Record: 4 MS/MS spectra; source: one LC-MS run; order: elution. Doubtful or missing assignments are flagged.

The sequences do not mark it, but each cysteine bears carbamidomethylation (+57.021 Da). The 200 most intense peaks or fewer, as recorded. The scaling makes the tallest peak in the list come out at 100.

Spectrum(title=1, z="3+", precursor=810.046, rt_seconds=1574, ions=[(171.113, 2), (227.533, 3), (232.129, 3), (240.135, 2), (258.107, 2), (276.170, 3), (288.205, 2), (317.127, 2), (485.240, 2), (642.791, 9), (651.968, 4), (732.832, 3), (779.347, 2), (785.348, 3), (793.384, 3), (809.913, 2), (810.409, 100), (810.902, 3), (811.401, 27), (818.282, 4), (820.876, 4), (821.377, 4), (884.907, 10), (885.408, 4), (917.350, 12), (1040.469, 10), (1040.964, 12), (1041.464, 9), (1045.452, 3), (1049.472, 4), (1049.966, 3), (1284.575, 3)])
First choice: M[Oxidation]MHGTDEVKPAAPTSAQQGGSVAAA, probability 45% / MM[Oxidation]HGTDEVKPAAPTSAQQGGSVAAA, probability 40%
Too few site-determining ions to place the modification firmly.
Protein match: Proton/peptide symporter family protein (MXAN_2607, Q1D947)
Ions assigned (first sequence):
- VA internal, 171.113
- y3, 232.129
- PAA internal, 240.135
- PTSAQ internal, 485.240
- b12^2, 642.791
- b14-H2O^2, 732.832
- b7, 818.282
- b16^2, 820.876
- b16^2 iso1, 821.377
- b17^2, 884.907
- b17^2 iso1, 885.408
- b8, 917.350
- b21-H2O^2, 1040.469
- b21-H2O^2 iso1, 1040.964
- b21-H2O^2 iso2, 1041.464
- b9, 1045.452
- b21^2, 1049.472
- b21^2 iso1, 1049.966
- b12, 1284.575

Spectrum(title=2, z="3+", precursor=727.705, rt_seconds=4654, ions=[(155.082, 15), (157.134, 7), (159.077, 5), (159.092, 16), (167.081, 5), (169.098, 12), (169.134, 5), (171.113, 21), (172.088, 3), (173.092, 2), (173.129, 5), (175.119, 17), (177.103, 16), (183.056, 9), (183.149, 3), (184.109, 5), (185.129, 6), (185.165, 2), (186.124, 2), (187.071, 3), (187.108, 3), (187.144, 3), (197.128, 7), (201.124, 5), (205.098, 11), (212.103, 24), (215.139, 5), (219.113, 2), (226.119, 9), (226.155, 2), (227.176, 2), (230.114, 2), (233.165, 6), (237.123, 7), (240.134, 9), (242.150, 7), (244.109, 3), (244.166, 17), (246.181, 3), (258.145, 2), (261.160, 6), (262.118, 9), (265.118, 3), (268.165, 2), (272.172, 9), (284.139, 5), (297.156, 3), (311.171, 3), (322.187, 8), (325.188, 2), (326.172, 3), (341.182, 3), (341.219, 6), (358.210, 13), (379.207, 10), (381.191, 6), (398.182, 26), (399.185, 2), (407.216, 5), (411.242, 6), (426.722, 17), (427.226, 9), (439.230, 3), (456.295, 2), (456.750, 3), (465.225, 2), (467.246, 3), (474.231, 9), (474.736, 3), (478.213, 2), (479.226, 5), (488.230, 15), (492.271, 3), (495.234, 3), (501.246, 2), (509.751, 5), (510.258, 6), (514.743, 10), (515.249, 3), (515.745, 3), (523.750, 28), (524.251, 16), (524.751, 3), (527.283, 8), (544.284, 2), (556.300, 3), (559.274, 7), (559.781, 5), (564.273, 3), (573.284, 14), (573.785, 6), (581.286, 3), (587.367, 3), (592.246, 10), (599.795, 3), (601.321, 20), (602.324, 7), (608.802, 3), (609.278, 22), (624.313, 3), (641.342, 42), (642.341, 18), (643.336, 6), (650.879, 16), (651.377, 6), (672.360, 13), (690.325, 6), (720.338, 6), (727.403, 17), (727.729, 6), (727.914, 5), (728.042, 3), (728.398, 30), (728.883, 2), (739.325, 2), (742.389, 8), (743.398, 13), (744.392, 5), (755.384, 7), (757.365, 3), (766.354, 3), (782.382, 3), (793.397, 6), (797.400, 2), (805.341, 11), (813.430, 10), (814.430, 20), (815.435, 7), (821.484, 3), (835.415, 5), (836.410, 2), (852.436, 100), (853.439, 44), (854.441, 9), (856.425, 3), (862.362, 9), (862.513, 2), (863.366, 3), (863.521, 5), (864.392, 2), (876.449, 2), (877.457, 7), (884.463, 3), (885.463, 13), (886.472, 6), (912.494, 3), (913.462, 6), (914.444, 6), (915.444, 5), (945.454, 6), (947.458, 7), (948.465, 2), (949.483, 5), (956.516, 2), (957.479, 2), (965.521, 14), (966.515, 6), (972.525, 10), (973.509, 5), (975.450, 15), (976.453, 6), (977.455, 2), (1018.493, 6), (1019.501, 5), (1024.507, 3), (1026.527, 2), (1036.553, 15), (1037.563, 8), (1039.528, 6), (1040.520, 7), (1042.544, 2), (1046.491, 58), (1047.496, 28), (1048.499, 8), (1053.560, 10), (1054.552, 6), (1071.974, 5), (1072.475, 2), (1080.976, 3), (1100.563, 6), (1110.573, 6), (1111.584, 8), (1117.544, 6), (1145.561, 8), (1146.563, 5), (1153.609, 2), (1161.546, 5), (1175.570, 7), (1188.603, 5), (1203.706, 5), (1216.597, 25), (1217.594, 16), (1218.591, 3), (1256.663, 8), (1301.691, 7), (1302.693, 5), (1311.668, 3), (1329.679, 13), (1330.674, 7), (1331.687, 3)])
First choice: TYGRPDDGLAVALPNPWNPK, probability 99%
Modified residues: none; Formula: C99H149N27O29; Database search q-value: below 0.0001; Protein match: Peptidase M1 membrane alanine aminopeptidase domain-containing protein (MXAN_3159, Q1D7L1)
Ions assigned:
- LA-CO internal, 157.134
- immonium W, 159.092
- GL internal, 171.113
- PN-CO internal, 184.109
- LA internal, 185.129
- PN internal, 212.103
- y2-H2O, 226.155
- a2, 237.123
- GLA internal, 242.150
- y2, 244.166
- b2, 265.118
- PW internal, 284.139
- LPN internal, 325.188
- y3-NH3, 341.182
- GLAV internal, 341.219
- y3, 358.210
- NPW internal, 398.182
- NPW internal iso1, 399.185
- y7^2, 426.722
- y7^2 iso1, 427.226
- b9-H2O^2, 479.226
- b9^2, 488.230
- PNPW internal, 495.234
- b10-H2O^2, 514.743
- b10-H2O^2 iso1, 515.249
- b10^2, 523.750
- b10^2 iso1, 524.251
- b10^2 iso2, 524.751
- y4, 544.284
- b11-H2O^2, 564.273
- b11^2, 573.284
- b11^2 iso1, 573.785
- b12-H2O^2, 599.795
- b12^2, 608.802
- PNPWN internal, 609.278
- y5-NH3, 624.313
- y5, 641.342
- y5 iso1, 642.341
- b6, 690.325
- y6, 755.384
- b7, 805.341
- y7-NH3, 835.415
- y7, 852.436
- y7 iso1, 853.439
- y7 iso2, 854.441
- b8, 862.362
- b8 iso1, 863.366
- a9, 947.458
- a9 iso1, 948.465
- y8, 965.521
- b9, 975.450
- b9 iso1, 976.453
- b9 iso2, 977.455
- a10, 1018.493
- a10 iso1, 1019.501
- y9, 1036.553
- y9 iso1, 1037.563
- b10, 1046.491
- b10 iso1, 1047.496
- b10 iso2, 1048.499
- b11, 1145.561
- b11 iso1, 1146.563
- a12, 1188.603
- b12, 1216.597
- b12 iso1, 1217.594
- b12 iso2, 1218.591
- a13, 1301.691
- a13 iso1, 1302.693
- b13-H2O, 1311.668
- b13, 1329.679
- b13 iso1, 1330.674
- b13 iso2, 1331.687

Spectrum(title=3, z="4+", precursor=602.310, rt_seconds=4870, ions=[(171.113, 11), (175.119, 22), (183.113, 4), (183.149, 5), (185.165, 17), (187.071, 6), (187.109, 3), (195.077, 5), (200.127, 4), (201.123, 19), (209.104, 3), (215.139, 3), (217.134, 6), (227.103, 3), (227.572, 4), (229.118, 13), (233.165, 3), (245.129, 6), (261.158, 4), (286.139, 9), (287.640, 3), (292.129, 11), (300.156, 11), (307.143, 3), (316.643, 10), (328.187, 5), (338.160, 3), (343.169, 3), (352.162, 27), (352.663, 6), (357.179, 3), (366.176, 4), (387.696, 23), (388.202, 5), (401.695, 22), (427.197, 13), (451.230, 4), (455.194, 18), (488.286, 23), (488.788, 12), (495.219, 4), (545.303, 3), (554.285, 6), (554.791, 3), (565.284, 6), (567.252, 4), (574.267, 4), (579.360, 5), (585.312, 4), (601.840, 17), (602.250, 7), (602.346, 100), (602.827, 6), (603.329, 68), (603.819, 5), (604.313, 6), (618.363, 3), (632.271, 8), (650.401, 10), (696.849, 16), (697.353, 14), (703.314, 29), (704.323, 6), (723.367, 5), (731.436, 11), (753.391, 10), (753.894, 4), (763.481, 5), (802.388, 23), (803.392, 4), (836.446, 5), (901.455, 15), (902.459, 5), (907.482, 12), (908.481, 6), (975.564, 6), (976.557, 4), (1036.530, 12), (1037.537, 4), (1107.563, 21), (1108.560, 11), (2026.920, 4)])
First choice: DLHEHAVVIDAVAEALRPYCK, probability 99%
Modified residues: only the fixed ones; Formula: C106H168N30O32S; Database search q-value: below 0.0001; Protein match: isochorismate synthase (MXAN_3646, Q1D690)
Ions assigned:
- AV internal, 171.113
- DA internal, 187.071
- a2, 201.123
- HA internal, 209.104
- b2, 229.118
- DAV internal, 286.139
- IDA internal, 300.156
- y2, 307.143
- b5^2, 316.643
- VID internal, 328.187
- b6^2, 352.162
- b6^2 iso1, 352.663
- DAVA internal, 357.179
- b3, 366.176
- b7^2, 401.695
- b8^2, 451.230
- b4, 495.219
- y9^2, 554.285
- y9^2 iso1, 554.791
- b10^2, 565.284
- y4, 567.252
- b5, 632.271
- y12^2, 696.849
- y12^2 iso1, 697.353
- b6, 703.314
- b6 iso1, 704.323
- y5, 723.367
- y13^2, 753.391
- y13^2 iso1, 753.894
- b7, 802.388
- b7 iso1, 803.392
- y6, 836.446
- b8, 901.455
- b8 iso1, 902.459
- y7, 907.482
- y7 iso1, 908.481
- y8, 1036.530
- y8 iso1, 1037.537
- y9, 1107.563
- y9 iso1, 1108.560

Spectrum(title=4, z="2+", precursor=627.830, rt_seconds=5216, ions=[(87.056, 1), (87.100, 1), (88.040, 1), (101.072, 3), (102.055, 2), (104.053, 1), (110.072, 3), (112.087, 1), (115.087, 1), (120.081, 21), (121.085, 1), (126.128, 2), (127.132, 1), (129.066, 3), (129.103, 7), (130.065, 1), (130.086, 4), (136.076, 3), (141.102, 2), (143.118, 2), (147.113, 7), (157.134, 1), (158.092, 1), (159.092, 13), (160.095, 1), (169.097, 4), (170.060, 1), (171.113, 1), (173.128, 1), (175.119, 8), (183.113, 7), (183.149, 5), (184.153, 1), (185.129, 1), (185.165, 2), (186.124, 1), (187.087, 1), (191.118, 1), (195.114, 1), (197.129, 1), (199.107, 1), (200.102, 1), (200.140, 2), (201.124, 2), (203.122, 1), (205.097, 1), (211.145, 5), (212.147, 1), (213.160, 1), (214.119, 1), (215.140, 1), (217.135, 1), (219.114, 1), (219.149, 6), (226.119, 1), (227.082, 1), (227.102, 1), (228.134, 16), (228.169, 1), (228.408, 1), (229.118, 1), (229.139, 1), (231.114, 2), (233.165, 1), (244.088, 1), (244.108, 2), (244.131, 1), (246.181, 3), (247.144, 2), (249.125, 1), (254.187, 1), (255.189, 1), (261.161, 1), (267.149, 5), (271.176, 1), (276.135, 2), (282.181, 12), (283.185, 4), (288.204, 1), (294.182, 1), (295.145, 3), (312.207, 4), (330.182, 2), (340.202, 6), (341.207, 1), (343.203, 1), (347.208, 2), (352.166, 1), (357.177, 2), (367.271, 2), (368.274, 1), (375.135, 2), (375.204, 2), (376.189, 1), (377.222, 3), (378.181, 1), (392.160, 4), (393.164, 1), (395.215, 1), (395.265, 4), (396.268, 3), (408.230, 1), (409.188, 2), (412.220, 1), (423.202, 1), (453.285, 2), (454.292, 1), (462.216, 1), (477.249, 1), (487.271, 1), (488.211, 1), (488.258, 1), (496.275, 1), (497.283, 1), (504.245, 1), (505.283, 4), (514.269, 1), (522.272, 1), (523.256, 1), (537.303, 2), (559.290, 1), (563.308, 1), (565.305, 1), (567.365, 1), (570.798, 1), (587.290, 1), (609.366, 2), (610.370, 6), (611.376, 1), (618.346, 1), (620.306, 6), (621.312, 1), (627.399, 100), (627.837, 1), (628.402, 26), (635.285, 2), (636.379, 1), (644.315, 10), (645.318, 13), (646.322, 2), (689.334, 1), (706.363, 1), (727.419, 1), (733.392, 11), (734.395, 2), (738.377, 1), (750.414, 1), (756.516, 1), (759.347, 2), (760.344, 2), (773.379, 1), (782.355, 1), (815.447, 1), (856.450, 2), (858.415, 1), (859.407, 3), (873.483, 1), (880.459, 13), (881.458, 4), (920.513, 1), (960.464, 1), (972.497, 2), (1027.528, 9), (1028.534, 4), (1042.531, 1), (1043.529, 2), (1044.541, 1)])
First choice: GAVFFLDQMVK, probability 99%
Modified residues: none; Formula: C59H91N13O15S; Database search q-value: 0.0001; Protein match: Peptidase, M16 (Pitrilysin) family (MXAN_2091, Q1DAK3)
Ions assigned:
- immonium D, 88.040
- a2, 101.072
- immonium M, 104.053
- immonium F, 120.081
- immonium F iso1, 121.085
- b2, 129.066
- y1-H2O, 129.103
- y1-NH3, 130.086
- y1, 147.113
- a3, 200.140
- b3, 228.134
- y2-H2O, 228.169
- y2, 246.181
- a4, 347.208
- LDQ internal, 357.177
- DQM internal, 375.135
- b4, 375.204
- FLD internal, 376.189
- y3, 377.222
- FFL internal, 408.230
- y4-H2O, 487.271
- y4-NH3, 488.258
- FLDQ internal, 504.245
- y4, 505.283
- y8^2, 514.269
- b5, 522.272
- FFLD internal, 523.256
- y5, 620.306
- y5 iso1, 621.312
- y6, 733.392
- y6 iso1, 734.395
- y7, 880.459
- y7 iso1, 881.458
- y8, 1027.528
- y8 iso1, 1028.534

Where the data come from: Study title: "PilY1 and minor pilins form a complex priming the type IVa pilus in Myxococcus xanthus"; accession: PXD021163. The origin of the sample is Myxococcus xanthus DK 1622. The study asks how PilY1 and four minor pilins contribute to type IVa pilus extension in Myxococcus xanthus. Label-free proteomics was used on whole-cell extracts of cells grown on CTT agar and on pull-downs of tagged PilY1.3 or PilW3 against tagged GFP controls, to find interaction partners within the pilus machine. Digest: trypsin. Recorded on Q Exactive.